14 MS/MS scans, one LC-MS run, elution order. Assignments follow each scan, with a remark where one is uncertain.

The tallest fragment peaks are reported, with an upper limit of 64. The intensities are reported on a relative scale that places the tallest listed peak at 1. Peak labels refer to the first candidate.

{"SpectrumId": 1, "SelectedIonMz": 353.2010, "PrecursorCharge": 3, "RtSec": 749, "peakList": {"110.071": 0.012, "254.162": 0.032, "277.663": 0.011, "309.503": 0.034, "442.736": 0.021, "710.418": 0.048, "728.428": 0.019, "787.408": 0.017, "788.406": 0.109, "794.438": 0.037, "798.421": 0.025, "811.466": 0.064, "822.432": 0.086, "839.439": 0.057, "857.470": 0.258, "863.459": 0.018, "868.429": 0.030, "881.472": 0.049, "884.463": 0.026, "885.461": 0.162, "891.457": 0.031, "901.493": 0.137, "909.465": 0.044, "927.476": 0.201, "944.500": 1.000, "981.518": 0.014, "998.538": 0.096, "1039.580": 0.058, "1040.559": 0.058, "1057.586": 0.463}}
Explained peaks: b2 at 254.162, b5 2+ at 277.663, y8-NH3 2+ at 442.736, b6 at 710.418, y7-NH3 at 787.408, b7-NH3 at 822.432, y8-NH3 at 884.463, y8 at 901.493, b8-NH3 at 909.465, precursor at 1057.586
Best candidate: RPSGRRESL (prob. 0.90)
Explained intensity: 27%
Organism: Homo sapiens

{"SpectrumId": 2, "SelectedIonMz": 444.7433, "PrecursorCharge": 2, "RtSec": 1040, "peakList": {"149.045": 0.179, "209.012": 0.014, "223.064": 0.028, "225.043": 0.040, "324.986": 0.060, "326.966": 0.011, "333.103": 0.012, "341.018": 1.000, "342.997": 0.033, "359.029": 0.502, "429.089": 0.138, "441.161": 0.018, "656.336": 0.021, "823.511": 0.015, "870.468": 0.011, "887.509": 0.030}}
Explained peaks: b7 at 656.336
Best candidate: KPASGSQTL (prob. 0.60); else another sequence or form (prob. 0.40)

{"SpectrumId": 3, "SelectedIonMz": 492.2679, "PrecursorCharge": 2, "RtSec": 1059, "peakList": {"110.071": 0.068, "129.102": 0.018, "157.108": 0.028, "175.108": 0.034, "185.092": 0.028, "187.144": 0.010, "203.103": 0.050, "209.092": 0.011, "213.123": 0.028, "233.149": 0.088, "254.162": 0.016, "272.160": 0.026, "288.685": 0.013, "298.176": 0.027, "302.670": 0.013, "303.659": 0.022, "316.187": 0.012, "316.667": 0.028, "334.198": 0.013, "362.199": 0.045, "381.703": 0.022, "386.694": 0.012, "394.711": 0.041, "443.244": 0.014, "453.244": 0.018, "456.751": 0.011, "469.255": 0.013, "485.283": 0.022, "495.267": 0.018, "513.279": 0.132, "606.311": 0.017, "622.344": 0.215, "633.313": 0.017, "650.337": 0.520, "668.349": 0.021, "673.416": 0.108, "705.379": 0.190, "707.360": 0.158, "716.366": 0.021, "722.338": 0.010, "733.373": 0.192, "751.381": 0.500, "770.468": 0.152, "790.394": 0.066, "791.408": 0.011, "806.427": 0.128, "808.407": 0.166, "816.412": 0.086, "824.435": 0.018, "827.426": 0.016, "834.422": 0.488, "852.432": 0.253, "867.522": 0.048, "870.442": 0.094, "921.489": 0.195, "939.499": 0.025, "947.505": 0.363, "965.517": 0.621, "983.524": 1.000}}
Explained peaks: H immonium at 110.071, y2 at 233.149, b2 at 254.162, y3-H2O at 316.187, b6-H2O 2+ at 316.667, y3 at 334.198, y4-H2O at 453.244, a5 at 485.283, b5-H2O at 495.267, b5 at 513.279, a6 at 622.344, b6-NH3 at 633.313, b6 at 650.337, b7-H2O at 733.373, b7 at 751.381, a8 at 824.435, y8 at 827.426, b8-H2O at 834.422, b8 at 852.432, precursor at 983.524
Best candidate: RPASTHTTL (prob. 0.99)
Explained intensity: 55%
Organism: Homo sapiens

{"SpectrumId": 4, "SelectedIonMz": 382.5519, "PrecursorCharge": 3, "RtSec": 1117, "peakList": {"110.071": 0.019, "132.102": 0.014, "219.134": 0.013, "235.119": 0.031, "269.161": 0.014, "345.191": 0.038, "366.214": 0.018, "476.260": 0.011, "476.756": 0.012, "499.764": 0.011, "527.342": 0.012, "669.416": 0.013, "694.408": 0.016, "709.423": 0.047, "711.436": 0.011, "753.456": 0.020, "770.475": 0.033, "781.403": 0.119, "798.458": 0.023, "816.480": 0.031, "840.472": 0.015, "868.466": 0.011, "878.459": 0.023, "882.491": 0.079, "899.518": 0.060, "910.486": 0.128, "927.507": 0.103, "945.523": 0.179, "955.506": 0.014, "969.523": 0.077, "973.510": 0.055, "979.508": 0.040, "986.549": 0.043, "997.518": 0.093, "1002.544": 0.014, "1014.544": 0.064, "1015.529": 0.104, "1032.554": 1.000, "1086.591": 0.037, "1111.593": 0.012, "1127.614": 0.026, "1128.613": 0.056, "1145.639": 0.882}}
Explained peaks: none
Best candidate: unassigned

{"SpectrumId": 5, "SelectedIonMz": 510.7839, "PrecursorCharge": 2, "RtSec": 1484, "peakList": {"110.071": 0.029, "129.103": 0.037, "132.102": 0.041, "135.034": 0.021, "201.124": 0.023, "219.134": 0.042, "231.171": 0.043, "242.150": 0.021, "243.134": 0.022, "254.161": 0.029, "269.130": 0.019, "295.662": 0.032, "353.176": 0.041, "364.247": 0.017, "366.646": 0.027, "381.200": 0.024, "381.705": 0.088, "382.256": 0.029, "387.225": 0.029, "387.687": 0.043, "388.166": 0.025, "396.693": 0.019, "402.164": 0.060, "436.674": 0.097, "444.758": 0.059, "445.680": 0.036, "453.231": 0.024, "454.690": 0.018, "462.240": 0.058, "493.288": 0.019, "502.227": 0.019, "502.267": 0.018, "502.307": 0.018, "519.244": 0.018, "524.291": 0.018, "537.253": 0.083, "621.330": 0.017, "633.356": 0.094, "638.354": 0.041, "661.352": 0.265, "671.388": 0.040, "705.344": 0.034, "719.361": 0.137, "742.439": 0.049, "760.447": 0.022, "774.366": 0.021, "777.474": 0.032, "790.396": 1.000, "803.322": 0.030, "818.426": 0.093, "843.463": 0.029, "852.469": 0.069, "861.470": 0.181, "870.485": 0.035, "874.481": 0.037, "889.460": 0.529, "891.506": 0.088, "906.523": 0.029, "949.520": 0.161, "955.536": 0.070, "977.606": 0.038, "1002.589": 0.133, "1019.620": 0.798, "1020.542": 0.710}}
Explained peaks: H immonium at 110.071, y1 at 132.102, y2 at 231.171, precursor-NH3 2+ at 502.267, b5 at 524.291, a6 at 633.356, b6 at 661.352, internal PQRAHE at 719.361, b7 at 790.396, y7 at 852.469, a8 at 861.470, b8 at 889.460, y8 at 949.520
Best candidate: APQRAHEVL (prob. 0.99)
Explained intensity: 43%
Organism: Homo sapiens

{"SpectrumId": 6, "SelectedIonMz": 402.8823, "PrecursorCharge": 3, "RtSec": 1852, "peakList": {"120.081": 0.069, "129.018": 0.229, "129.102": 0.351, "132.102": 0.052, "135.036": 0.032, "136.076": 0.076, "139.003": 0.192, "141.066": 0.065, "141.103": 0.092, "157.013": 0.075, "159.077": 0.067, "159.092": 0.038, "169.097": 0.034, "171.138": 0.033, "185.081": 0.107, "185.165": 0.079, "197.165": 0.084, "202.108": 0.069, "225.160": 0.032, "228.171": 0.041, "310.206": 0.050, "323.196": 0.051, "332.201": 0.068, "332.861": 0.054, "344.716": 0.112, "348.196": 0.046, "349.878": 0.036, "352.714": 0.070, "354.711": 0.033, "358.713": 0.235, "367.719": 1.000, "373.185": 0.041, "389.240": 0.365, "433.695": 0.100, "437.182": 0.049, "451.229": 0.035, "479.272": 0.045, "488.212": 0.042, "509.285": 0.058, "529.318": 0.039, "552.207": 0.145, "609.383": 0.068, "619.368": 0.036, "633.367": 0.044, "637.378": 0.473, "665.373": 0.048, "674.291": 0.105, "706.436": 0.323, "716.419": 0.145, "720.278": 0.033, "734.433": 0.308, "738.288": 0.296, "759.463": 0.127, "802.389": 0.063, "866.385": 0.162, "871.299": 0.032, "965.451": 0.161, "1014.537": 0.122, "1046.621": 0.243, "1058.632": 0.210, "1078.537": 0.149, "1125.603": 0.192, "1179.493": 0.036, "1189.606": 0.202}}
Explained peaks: W immonium at 159.092, b2-NH3 at 225.160, y3-CH4SO at 373.185, y6 2+ at 433.695, y3 at 437.182, y4-CH4SO at 488.212, y4 at 552.207, y5-CH4SO at 674.291, y5-H2O at 720.278, y5 at 738.288, y6-CH4SO at 802.389, y6 at 866.385, y7 at 965.451, y8-CH4SO at 1014.537, y8 at 1078.537
Best candidate: KIVKWDRDM(+15.99) (prob. 0.90)
Explained intensity: 19%
Organism: Homo sapiens

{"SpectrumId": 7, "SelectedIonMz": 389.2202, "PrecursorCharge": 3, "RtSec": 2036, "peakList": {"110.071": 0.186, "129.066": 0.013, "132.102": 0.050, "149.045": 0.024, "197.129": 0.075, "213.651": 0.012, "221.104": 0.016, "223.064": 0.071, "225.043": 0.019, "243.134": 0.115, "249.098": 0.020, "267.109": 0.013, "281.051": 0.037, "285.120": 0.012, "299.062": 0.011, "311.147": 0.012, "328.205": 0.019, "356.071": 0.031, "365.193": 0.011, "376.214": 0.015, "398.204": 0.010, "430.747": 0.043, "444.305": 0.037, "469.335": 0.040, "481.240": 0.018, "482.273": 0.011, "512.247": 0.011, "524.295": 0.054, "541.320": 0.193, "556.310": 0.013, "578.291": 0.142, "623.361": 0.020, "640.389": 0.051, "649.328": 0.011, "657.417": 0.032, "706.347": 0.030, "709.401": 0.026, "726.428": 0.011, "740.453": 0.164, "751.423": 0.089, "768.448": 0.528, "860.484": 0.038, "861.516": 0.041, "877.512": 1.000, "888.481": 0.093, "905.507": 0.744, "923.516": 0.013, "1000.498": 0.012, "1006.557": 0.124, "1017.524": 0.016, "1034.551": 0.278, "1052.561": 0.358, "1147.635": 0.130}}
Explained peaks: H immonium at 110.071, y1 at 132.102, b3 2+ at 213.651, y2-H2O at 243.134, internal HE-H2O at 249.098, internal HE at 267.109, internal VQH at 365.193, b6-NH3 2+ at 376.214, y3 at 398.204, b4-NH3 at 524.295, b4 at 541.320, b5-NH3 at 623.361, b5 at 640.389, a6 at 740.453, b6-NH3 at 751.423, b6 at 768.448, a7 at 877.512, b7-NH3 at 888.481, b7 at 905.507, a8 at 1006.557, b8-NH3 at 1017.524, b8 at 1034.551
Best candidate: RIRDVQHEL (prob. 0.99)
Explained intensity: 74%
Organism: Homo sapiens

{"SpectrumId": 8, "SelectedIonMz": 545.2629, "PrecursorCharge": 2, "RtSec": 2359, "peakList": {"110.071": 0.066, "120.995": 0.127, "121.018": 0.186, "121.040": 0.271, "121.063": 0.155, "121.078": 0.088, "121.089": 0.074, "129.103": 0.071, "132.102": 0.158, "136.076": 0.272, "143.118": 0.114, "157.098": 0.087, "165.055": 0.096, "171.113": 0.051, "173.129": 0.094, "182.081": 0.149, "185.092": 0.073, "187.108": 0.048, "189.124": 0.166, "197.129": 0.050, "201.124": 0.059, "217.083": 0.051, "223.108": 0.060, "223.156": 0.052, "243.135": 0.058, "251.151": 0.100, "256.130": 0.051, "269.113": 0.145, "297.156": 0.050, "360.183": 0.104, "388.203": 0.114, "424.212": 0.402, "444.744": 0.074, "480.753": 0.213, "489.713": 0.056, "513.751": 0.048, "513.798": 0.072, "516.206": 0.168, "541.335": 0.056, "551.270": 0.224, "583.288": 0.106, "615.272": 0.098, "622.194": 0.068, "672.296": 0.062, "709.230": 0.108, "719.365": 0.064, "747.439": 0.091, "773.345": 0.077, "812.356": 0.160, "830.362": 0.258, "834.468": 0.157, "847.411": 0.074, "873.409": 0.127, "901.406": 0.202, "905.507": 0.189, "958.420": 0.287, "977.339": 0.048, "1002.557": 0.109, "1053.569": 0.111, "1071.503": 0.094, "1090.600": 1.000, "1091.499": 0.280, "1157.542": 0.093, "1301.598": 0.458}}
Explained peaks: y1 at 132.102, y2-H2O at 171.113, y2 at 189.124, b4 at 516.206, b5 at 615.272, b6 at 672.296, b7 at 773.345, b8-H2O at 812.356, b8 at 830.362, a9 at 873.409, b9 at 901.406, b10 at 958.420
Best candidate: REDDVGTGAGL (prob. 0.99)
Explained intensity: 20%
Organism: Homo sapiens

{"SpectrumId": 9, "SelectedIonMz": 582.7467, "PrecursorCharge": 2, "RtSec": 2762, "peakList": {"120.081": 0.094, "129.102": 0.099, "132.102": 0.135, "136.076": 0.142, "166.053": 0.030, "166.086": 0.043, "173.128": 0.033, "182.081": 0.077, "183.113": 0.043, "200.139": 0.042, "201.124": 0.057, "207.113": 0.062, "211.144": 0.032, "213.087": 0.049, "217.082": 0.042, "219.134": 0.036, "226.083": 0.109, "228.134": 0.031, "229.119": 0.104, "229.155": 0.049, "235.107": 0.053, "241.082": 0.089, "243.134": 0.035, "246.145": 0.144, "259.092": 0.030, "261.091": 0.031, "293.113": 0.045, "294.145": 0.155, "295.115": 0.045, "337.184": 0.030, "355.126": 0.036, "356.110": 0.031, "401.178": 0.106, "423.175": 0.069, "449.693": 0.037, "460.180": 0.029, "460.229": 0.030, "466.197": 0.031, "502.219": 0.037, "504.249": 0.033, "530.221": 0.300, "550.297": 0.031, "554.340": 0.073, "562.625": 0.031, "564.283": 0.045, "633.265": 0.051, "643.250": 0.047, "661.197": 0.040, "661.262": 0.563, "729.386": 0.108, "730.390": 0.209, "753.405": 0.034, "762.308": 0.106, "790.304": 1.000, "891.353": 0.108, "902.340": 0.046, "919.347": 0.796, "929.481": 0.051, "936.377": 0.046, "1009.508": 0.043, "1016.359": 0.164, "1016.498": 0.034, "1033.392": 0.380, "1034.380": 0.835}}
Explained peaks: y1 at 132.102, y2-H2O at 228.134, y2-NH3 at 229.119, internal EE-H2O at 241.082, y2 at 246.145, internal EE at 259.092, internal EM at 261.091, b3 at 401.178, b7 2+ at 460.180, b4 at 530.221, a5 at 633.265, b5-H2O at 643.250, b5 at 661.262, a6 at 762.308, b6 at 790.304, a7 at 891.353, b7 at 919.347, b8-NH3 at 1016.359, b8 at 1033.392
Best candidate: REDEMEENL (prob. 0.99)
Explained intensity: 56%
Organism: Homo sapiens

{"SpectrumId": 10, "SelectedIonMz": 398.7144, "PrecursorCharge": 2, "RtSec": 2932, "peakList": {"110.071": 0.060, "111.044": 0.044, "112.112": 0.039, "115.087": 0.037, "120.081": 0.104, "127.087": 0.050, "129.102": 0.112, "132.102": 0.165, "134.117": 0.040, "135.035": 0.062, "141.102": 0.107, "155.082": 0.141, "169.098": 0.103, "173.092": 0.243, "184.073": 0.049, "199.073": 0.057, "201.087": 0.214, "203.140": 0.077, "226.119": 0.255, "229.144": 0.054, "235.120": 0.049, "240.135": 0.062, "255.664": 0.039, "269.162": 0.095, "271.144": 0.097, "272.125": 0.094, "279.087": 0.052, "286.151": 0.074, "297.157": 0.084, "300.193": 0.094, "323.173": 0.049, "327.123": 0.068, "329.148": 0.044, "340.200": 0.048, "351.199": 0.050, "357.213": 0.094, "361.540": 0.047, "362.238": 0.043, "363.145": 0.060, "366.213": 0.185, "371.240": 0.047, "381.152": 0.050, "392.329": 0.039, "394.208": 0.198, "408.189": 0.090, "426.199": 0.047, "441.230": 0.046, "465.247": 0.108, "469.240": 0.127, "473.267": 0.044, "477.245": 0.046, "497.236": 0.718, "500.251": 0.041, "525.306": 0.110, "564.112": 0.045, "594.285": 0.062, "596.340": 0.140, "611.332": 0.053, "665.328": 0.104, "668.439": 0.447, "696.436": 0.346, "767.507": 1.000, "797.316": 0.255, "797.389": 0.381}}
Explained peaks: y1 at 132.102, a2 at 173.092, b2 at 201.087, y2 at 203.140, internal PAG at 226.119, internal APA at 240.135, b3 at 272.125, internal APAG at 297.157, y3 at 300.193, internal PAGP at 323.173, y4 at 357.213, internal PAGPA at 394.208, a6 at 469.240, b6 at 497.236, y6 at 525.306, b7 at 594.285, y7 at 596.340, b8 at 665.328
Best candidate: AEAPAGPAL (prob. 0.99)
Explained intensity: 36%
Organism: Homo sapiens

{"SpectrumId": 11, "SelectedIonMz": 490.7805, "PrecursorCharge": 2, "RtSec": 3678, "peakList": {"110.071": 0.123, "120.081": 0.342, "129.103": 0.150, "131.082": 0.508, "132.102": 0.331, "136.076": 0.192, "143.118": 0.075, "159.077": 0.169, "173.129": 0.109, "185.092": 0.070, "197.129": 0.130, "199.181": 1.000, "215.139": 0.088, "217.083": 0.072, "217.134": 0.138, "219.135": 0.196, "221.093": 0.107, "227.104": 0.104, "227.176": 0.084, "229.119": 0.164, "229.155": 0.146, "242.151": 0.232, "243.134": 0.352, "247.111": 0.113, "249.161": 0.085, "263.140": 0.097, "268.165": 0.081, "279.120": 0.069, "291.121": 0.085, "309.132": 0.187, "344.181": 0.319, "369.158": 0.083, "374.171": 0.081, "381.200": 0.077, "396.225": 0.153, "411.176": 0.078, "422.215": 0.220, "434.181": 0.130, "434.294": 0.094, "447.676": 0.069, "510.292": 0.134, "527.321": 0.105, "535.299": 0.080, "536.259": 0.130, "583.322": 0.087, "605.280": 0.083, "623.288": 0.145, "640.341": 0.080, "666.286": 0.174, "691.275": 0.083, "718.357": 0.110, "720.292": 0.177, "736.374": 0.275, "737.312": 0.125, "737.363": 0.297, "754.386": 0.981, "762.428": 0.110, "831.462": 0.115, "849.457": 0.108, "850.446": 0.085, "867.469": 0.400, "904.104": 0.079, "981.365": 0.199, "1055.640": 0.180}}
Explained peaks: H immonium at 110.071, y1 at 132.102, a2 at 199.181, y2 at 219.135, b2 at 227.176, internal NGH at 309.132, internal INGH at 422.215, b5 at 535.299, y5 at 583.322, y6 at 640.341, y7-H2O at 736.374, y7-NH3 at 737.363, y7 at 754.386, b7 at 762.428, b8 at 849.457, y8-NH3 at 850.446, y8 at 867.469
Best candidate: LINGHLNSL (prob. 0.99)
Explained intensity: 41%
Organism: Homo sapiens

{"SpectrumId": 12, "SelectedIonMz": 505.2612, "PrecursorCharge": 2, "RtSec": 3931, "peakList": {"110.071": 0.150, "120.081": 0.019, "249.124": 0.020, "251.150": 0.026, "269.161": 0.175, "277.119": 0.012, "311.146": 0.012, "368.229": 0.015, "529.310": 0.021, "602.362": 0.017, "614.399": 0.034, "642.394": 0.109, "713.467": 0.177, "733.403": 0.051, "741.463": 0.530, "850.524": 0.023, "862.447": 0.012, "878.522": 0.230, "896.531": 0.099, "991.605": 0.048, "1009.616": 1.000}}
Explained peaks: F immonium at 120.081, a2 at 249.124, b2 at 277.119, y6 at 602.362, y7 at 733.403, y8 at 862.447
Best candidate: FEMATRAAL (prob. 0.90)
Explained intensity: 5%
Organism: Homo sapiens

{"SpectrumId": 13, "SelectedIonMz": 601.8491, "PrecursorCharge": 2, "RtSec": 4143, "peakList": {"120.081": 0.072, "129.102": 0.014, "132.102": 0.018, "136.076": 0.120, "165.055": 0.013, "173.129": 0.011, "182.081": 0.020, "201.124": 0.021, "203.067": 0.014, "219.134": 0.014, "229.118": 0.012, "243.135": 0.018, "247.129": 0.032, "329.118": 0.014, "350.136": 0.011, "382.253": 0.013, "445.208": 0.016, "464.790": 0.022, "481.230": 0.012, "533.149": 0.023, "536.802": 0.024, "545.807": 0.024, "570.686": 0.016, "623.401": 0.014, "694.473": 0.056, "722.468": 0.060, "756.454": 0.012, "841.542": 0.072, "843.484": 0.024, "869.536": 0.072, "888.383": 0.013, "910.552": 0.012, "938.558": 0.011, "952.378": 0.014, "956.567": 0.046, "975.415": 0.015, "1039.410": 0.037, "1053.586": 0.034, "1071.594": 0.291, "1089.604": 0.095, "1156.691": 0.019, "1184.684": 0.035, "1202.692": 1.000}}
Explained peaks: F immonium at 120.081, y1 at 132.102, y2-H2O at 229.118, y2 at 247.129, internal FSD at 350.136, internal PRK at 382.253, y4 at 481.230, b6 at 623.401, a7 at 694.473, b7 at 722.468, a8 at 841.542, b8 at 869.536, b9-H2O at 938.558, b9 at 956.567, b10-H2O at 1053.586, b10 at 1071.594, y10 at 1089.604, precursor at 1202.692
Best candidate: LPRKAGVFSDL (prob. 0.99)
Explained intensity: 77%
Organism: Homo sapiens

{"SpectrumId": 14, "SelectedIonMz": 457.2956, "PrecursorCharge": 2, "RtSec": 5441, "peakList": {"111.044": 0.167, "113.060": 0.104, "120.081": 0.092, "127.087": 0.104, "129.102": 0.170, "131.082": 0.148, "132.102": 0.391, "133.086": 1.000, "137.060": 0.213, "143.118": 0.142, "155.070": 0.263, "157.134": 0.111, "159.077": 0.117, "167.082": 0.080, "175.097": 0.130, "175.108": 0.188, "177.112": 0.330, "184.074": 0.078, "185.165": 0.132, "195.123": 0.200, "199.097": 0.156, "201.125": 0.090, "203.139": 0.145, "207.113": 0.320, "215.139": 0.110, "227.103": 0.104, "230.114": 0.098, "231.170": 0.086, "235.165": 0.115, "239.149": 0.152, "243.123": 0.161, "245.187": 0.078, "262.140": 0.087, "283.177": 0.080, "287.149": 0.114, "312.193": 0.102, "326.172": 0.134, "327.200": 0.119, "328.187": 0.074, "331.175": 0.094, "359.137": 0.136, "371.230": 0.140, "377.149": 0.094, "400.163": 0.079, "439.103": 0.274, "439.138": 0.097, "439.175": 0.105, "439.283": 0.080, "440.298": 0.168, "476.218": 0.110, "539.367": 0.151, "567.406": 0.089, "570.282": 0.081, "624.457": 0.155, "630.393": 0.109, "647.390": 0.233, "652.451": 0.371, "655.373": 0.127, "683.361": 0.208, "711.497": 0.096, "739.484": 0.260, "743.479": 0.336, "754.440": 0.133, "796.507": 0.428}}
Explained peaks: a2 at 143.118, y2 at 175.108, y3 at 262.140, b4 at 440.298, b5 at 539.367, a6 at 624.457, y6 at 630.393, b6 at 652.451, b7 at 739.484, y7 at 743.479, b8 at 796.507
Best candidate: GLLRVISGV (prob. 0.99)
Explained intensity: 23%
Organism: Homo sapiens

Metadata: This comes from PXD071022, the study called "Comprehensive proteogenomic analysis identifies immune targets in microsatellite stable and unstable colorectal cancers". Taxonomy: Homo sapiens. Sample conditions: material: primary tumor tissue (colon); clinical group: colorectal adenocarcinoma; extract: HLA class I peptides (W6/32 immunoprecipitation). Prep note: protease digestion skipped. MS instrument: Orbitrap Ascend.